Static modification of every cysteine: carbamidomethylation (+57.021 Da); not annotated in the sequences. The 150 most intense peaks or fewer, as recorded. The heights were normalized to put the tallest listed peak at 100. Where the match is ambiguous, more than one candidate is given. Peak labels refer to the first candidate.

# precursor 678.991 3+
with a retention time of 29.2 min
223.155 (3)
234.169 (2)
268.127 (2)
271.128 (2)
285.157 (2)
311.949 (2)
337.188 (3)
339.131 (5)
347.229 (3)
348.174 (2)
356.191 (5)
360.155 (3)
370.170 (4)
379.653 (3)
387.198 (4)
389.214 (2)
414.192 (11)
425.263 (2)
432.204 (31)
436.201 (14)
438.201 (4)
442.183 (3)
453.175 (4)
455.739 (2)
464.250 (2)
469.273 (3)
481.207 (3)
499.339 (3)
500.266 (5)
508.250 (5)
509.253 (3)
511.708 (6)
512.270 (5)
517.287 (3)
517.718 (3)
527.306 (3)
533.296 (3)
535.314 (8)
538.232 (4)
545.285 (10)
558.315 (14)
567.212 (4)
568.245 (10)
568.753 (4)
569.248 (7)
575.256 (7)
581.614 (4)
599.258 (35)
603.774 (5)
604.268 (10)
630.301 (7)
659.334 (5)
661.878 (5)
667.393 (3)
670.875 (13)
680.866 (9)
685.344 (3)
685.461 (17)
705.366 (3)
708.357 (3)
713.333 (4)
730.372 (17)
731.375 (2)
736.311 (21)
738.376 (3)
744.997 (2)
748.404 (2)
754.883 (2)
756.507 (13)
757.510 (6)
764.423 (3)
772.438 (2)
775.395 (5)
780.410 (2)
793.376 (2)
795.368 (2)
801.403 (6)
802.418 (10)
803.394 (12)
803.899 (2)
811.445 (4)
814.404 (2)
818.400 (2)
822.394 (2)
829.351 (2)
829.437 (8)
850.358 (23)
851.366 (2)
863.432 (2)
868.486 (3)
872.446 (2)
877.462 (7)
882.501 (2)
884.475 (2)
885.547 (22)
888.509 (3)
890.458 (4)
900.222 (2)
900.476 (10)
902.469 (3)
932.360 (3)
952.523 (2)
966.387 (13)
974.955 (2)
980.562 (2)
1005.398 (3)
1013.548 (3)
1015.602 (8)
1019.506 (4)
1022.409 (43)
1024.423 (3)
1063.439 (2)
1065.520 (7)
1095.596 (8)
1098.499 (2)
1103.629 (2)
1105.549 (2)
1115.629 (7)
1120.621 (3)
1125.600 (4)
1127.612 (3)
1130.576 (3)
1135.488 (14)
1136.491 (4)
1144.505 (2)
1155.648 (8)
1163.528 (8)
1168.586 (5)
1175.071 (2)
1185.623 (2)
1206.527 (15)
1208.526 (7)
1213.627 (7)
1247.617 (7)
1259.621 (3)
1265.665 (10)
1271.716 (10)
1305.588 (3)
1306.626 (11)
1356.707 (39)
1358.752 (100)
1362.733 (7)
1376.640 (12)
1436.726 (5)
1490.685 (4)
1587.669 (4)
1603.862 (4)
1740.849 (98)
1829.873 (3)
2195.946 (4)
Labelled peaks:
436.201 → y3 +TCR
599.258 → y4 +Y
736.311 → y5 +H
850.358 → y7 +GG
1022.409 → y9 +GD
511.708 → y9++
1135.488 → y10 +L
568.245 → y10++
1206.527 → y11 +A
603.774 → y11++
1305.588 → y12 +V
1376.640 → y13 +A
1490.685 → y14 +N
1740.849 → y16 +HL
432.204 → b3 +FFH
545.285 → b4 +L
659.334 → b5 +N
730.372 → b6 +A
829.437 → b7 +V
900.476 → b8 +A
1013.548 → b9 +L
1185.623 → b11 +GD
1436.726 → b14 +GGH
360.155 → y5-NH3++
1005.398 → y9-NH3
793.376 → y15-H2O++
414.192 → b3-H2O
713.333 → b6-NH3
1168.586 → b11-NH3
285.157 → int NAV
356.191 → int NAVA
731.375 → b6 isotope
851.366 → y7 isotope
1136.491 → y10 isotope
Call: FFHLNAVALGDGGHYTCR
Confidence: 0.99
PTMs: only the fixed ones | Intensity explained: 40% | Bonds covered: 12 of 17 | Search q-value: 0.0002 | Protein match: Alpha-1B-glycoprotein (A1BG, P04217) | Protein's organism: Homo sapiens | Termini: one end was not made by the enzyme

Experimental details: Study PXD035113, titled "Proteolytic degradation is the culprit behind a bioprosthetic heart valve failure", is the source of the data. Sample from Homo sapiens. Cleaved with trypsin. Measurements were performed with maXis as the instrument.